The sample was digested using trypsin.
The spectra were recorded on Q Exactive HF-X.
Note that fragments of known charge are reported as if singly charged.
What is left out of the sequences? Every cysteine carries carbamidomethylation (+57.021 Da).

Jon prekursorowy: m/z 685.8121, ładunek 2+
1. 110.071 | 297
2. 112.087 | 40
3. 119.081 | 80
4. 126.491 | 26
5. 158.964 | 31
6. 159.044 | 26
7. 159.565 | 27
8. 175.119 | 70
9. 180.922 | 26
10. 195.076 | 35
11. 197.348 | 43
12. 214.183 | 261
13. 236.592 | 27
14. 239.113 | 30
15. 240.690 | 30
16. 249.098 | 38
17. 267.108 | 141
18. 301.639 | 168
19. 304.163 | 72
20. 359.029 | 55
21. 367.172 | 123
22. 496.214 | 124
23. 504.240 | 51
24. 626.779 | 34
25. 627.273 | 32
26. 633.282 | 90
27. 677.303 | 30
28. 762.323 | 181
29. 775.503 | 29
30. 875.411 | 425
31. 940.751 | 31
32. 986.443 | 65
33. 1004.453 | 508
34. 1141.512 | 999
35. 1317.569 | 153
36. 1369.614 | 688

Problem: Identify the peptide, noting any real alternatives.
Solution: TQHELEEAEER
Chance of being right: 99%

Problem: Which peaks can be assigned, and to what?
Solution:
ion	m/z
imm H	110.071
imm R-NH3	112.087
y1	175.119
HE-CO internal	239.113
HE-H2O internal	249.098
HE internal	267.108
y2	304.163
b3	367.172
b4	496.214
y4	504.240
y10-NH3^2+	626.779
y5	633.282
p-NH3^2+	677.303
y6	762.323
y7	875.411
y8-H2O	986.443
y8	1004.453
y9	1141.512